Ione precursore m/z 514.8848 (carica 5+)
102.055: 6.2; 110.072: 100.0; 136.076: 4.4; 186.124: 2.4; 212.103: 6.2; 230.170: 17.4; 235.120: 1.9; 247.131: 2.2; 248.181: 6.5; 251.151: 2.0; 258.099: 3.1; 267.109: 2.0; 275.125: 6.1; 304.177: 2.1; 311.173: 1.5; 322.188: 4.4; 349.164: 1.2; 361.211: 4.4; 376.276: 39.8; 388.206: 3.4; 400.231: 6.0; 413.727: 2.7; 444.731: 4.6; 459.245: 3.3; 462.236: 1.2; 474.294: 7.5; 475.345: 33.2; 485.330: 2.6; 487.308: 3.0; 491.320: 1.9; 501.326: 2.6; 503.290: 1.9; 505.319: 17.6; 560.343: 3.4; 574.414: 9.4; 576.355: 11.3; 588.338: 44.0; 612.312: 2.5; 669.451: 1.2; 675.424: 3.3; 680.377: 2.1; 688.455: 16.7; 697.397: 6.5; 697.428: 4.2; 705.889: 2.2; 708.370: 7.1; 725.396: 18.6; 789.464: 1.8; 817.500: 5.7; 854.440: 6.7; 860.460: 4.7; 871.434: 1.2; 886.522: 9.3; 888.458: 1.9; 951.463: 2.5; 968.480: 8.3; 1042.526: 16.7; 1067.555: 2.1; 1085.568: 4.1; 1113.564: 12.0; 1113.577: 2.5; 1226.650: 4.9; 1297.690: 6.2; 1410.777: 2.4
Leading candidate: [TMT6plex]-RD[Dehydrated]QNYPGAIAIHHPNVAEK[TMT6plex]
Est. probability: 80%
Interpreted peaks:
y1 +K[TMT6plex]	376.276
y2 +E	505.319
y3 +A	576.355
y4 +V	675.424
y5 +N	789.464
y6 +P	886.522
b4	725.396
b5 +Y	888.458
b5++	444.731
b7 +PG	1042.526
b8 +A	1113.564
b9 +I	1226.650
b10 +A	1297.690
b11 +I	1410.777
b11++	705.889
y2-H2O	487.308
y7-H2O++	503.290
b4-NH3	708.370
b5-NH3	871.434
b6-NH3	968.480
a4	697.397
a5	860.460
a8	1085.568
internal-PN	212.103
internal-HP	235.120
internal-HH-CO	247.131
internal-IH	251.151
internal-HH	275.125
internal-PNV	311.173
internal-AIH	322.188
internal-HPN	349.164
internal-AIHH	459.245
imm E	102.055
imm H	110.072
imm Y	136.076
cleaved tag	230.170

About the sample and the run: Sample source (organism): Homo sapiens. Recorded for this sample: material: lysate mix of HEK293, K-562, HepG2 cells and placenta; method: kinobeads pull-down, TMT labelled. Enzyme: trypsin.